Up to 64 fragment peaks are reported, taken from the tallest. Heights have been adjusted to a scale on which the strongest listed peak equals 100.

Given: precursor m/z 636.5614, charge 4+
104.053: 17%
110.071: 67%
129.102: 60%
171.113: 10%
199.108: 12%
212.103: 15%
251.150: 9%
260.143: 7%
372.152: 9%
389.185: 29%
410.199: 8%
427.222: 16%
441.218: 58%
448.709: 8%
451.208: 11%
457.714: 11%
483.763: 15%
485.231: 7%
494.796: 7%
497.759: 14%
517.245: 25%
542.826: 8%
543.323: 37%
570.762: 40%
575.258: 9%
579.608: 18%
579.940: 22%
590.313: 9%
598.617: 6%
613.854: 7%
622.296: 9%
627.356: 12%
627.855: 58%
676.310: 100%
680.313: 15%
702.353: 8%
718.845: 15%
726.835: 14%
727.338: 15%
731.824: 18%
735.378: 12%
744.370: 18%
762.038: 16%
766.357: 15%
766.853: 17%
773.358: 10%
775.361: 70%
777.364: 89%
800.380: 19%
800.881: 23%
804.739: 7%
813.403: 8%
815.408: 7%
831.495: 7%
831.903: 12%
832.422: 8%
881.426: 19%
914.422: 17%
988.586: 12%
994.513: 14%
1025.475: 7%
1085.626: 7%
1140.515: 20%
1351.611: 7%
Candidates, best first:
1. MKNQEIHLPTPNPEHPYGGGNGR (prob. 99%)
Modifications: none
Chemical formula: C109H167N35O34S
Precursor mass error: +1.2 ppm
Explained intensity: 65%
Bond coverage: 12 of 22
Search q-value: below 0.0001
Source protein: Uncharacterized protein (Amuc_1219, B2URF9)
Location: 1-23
Species: Akkermansia muciniphila
Measured neutral mass: 2542.216 Da
Peaks accounted for: immonium M at 104.05, immonium H at 110.07, int. PT-28 at 171.11, int. PT at 199.11, int. PN at 212.10, int. IH at 251.15, b2 at 260.14, int. NQE at 372.15, y8^2 at 389.19, b7^2 at 441.22, y13^3 at 451.21, y9^2 at 457.71, int. NQEI at 485.23, b8^2 at 497.76, y6 at 517.25, y11^2 at 570.76, int. PNPEH at 575.26, y13^2 at 676.31, y7 at 680.31, b12^2 at 702.35, y14^2 at 726.84, b6-17 at 727.34, b6 at 744.37, y21^3 at 762.04, y15-18^2 at 766.36, y15-17^2 at 766.85, y15^2 at 775.36, y8 at 777.36, y22^3 at 804.74, b14^2 at 815.41, y16^2 at 831.90, b7 at 881.43, y9 at 914.42, b8 at 994.51, y11 at 1140.52, y13 at 1351.61

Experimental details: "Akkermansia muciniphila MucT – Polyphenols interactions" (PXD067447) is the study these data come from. Species sampled: Akkermansia muciniphila ATCC BAA-835. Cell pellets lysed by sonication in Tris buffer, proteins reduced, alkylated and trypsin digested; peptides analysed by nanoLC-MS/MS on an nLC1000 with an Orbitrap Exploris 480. The sample: strain: MucT (ATCC BAA-835); material: cells; medium: basal medium; treatment: vehicle control; time: 21 h. The digestion used trypsin. MS instrument: Orbitrap Exploris 480 | fragmentation: HCD.